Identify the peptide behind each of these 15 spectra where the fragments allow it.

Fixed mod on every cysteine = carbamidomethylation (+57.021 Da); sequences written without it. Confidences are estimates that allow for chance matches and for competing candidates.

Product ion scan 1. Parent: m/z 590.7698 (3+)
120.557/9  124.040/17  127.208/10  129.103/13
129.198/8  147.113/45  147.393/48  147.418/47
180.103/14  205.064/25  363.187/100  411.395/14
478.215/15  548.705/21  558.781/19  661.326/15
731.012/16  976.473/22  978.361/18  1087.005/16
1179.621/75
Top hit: no peptide assigned

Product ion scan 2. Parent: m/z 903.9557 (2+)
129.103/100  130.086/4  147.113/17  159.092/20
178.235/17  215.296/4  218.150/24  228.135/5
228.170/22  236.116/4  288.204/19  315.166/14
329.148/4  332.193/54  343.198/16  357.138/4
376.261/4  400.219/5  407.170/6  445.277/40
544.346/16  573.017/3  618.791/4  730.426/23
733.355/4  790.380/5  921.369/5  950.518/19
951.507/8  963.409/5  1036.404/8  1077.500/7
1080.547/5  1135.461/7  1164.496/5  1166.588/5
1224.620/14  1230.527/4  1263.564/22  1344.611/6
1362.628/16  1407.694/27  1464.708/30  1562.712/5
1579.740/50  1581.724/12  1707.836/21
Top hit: not identified

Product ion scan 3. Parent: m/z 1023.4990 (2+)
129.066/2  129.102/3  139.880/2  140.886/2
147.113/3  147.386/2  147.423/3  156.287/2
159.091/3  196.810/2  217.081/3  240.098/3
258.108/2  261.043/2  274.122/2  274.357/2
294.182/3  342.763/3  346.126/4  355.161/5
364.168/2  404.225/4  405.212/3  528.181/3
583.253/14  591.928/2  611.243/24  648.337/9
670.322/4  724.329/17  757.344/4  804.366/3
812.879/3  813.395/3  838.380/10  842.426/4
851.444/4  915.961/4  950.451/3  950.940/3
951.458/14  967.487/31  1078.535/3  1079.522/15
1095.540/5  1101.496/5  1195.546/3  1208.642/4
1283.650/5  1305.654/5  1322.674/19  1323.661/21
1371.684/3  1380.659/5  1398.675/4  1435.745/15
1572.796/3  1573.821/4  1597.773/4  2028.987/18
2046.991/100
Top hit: no reliable match

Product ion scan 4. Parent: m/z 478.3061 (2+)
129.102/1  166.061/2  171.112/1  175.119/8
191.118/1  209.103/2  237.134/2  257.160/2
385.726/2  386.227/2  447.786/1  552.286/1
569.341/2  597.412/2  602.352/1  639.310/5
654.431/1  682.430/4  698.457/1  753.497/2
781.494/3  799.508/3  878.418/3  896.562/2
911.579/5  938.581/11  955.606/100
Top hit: RTTPLIVR
Confidence: probable, 90%
Theoretical neutral mass: 954.5974 Da; Mass error: +0.2 ppm; Share of listed intensity explained: 75%; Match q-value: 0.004; Source protein: Ectonucleoside triphosphate diphosphohydrolase 5 isoform X1 (LOC113503203, A0A7E5WJK3); Taxon: Trichoplusia ni; Residues the ladder does not order: P4-L5
Assigned peaks: 175.119 is y1; 257.160 is y2-17; 569.341 is b5; 597.412 is y5; 654.431 is a6; 682.430 is b6; 698.457 is y6; 753.497 is a7; 781.494 is b7; 799.508 is y7; 955.606 is p

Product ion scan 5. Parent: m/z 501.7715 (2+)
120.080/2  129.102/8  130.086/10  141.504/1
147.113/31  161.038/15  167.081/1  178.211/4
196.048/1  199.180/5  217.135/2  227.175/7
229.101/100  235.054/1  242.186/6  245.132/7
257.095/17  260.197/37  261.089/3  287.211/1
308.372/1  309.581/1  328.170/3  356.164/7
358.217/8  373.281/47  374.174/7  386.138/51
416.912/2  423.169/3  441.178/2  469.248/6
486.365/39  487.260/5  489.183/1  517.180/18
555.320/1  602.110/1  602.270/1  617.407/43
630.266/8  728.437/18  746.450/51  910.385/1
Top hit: unknown

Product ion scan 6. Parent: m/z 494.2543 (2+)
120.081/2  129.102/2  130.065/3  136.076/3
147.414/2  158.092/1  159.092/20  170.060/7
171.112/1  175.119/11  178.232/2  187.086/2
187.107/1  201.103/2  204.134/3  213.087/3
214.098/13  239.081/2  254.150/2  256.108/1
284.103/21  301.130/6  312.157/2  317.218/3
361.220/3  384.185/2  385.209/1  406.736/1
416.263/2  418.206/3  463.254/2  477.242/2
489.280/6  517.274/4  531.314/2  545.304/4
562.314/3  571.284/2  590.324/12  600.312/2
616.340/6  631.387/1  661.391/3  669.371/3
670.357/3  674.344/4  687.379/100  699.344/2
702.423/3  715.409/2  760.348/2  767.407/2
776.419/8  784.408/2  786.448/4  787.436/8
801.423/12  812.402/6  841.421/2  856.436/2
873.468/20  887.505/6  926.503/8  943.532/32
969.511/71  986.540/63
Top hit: WNPTQSVR
Confidence: confident, 98%
Theoretical neutral mass: 986.4934 Da; Mass error: +0.7 ppm; Share of listed intensity explained: 37%; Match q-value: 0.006; Residues the ladder does not order: S6-V7
Assigned peaks: 158.092 is y1-17; 159.092 is immonium W; 175.119 is y1; 284.103 is b2-17; 301.130 is b2; 361.220 is y3; 489.280 is y4; 590.324 is y5; 669.371 is y6-18; 670.357 is y6-17; 687.379 is y6; 801.423 is y7

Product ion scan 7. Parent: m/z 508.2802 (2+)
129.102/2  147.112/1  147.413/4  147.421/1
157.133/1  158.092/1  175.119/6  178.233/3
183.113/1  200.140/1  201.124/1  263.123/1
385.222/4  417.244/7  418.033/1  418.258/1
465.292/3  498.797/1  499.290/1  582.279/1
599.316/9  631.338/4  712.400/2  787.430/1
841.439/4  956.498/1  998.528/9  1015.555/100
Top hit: RIDVDIER
Confidence: possible, 50%
Assigned peaks: 158.092 is y1-17; 175.119 is y1; 385.222 is b3; 417.244 is y3; 582.279 is b5-17; 599.316 is b5; 631.338 is y5; 712.400 is b6; 841.439 is b7; 1015.555 is p

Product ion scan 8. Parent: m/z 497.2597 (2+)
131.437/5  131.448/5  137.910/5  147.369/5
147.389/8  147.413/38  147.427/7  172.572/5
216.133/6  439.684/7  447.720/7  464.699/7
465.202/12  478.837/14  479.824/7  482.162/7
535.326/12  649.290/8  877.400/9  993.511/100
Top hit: unassigned

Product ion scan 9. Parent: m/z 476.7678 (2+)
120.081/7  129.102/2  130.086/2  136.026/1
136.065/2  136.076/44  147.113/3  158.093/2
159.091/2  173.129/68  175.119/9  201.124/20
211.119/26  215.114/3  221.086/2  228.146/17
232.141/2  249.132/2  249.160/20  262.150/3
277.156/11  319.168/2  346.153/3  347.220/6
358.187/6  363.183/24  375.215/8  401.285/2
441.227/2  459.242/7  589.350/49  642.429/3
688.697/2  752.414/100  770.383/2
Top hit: SLYILMGR
Confidence: likely, 80%
Assigned peaks: 136.076 is immonium Y; 158.093 is y1-17; 173.129 is a2; 175.119 is y1; 201.124 is b2; 215.114 is y2-17; 232.141 is y2; 249.160 is LY-28 internal; 277.156 is LY internal; 346.153 is y3-17; 363.183 is y3; 459.242 is y4-17; 589.350 is y5; 752.414 is y6

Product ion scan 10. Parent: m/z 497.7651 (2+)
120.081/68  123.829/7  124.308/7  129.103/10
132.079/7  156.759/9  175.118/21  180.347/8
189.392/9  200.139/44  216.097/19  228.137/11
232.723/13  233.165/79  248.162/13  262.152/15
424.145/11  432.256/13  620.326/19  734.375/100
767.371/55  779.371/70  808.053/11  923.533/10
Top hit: no confident match

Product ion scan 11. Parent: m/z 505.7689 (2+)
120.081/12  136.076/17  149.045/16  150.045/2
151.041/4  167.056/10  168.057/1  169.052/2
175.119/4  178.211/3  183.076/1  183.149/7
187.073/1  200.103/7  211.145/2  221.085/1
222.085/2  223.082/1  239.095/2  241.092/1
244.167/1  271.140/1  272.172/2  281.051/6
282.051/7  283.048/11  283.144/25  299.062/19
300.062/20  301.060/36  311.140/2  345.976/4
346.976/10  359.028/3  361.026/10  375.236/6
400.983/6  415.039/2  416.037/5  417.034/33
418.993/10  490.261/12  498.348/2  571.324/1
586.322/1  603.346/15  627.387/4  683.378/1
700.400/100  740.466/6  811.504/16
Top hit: no confident match

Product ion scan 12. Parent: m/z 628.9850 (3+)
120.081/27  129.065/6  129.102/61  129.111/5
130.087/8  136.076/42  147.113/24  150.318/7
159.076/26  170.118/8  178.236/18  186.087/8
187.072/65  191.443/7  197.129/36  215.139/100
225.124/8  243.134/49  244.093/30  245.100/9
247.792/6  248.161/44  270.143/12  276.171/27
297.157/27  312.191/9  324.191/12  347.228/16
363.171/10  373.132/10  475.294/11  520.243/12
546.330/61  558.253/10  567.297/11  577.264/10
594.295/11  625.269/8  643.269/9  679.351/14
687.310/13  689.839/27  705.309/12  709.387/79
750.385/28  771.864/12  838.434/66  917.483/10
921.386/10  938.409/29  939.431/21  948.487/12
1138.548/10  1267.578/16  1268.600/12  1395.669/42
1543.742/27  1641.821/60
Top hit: not identified

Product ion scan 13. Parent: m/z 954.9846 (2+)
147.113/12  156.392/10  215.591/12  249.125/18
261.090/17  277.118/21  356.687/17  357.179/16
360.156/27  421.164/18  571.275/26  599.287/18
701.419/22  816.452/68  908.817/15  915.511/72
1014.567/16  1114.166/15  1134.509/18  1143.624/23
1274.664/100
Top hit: unknown

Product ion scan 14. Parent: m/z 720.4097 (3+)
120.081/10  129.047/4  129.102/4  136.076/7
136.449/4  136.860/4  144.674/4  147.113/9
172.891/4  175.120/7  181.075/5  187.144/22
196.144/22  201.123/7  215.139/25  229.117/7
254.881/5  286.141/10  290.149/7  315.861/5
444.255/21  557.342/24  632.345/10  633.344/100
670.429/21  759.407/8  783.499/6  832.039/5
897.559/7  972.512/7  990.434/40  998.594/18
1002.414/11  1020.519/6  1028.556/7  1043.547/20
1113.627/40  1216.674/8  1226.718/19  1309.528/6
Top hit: unknown

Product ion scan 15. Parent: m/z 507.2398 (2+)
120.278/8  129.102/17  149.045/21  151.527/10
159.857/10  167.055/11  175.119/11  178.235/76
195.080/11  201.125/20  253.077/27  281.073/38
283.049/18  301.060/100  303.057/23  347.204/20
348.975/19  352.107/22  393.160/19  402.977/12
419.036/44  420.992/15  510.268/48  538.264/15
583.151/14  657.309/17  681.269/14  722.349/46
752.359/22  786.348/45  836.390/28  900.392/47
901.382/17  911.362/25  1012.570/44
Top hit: INEM(ox)YATR
Confidence: confident, 98%
Theoretical neutral mass: 1012.4648 Da; Mass error: +0.3 ppm; Share of listed intensity explained: 28%; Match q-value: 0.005; Source protein: Myosin-11-like isoform X1 (LOC113501856, A0A7E5WE50); Taxon: Trichoplusia ni; Residues the ladder does not order: A6-T7
Assigned peaks: 175.119 is y1; 347.204 is y3; 510.268 is y4; 657.309 is y5; 722.349 is y6-64; 786.348 is y6; 836.390 is y7-64; 900.392 is y7

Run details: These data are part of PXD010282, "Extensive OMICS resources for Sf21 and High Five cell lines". Species listed for the study: Spodoptera frugiperda and Trichoplusia ni. Proteins were subjected to digestion with trypsin. These are deconvoluted peaks, so an ion of higher charge, the precursor included, can appear at its 1+ m/z.